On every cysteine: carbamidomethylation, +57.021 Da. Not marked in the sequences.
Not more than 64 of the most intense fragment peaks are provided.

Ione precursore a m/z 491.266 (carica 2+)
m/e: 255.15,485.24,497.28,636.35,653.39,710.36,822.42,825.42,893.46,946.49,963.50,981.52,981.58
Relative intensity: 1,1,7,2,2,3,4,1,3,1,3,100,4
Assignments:
497.28  y4
653.39  y5 +R
485.24  b5
710.36  b7 +PQ
255.15  y2-17
636.35  y5-17
822.42  y7-17
893.46  y8-17
981.52  precursor
Best candidate: AAGERPQPR (confidence 0.90)
Mods: none; Calculated mass: 980.5152 Da; From protein: Stalk cross-band protein StpA (stpA, A0A0H3CCF8)

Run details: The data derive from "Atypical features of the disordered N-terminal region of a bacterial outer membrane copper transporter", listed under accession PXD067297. Organism(s): Caulobacter vibrioides NA1000. Sample conditions: strain: NA1000; medium: PYE. The proteins were cleaved with trypsin. Instrument of acquisition: timsTOF Pro.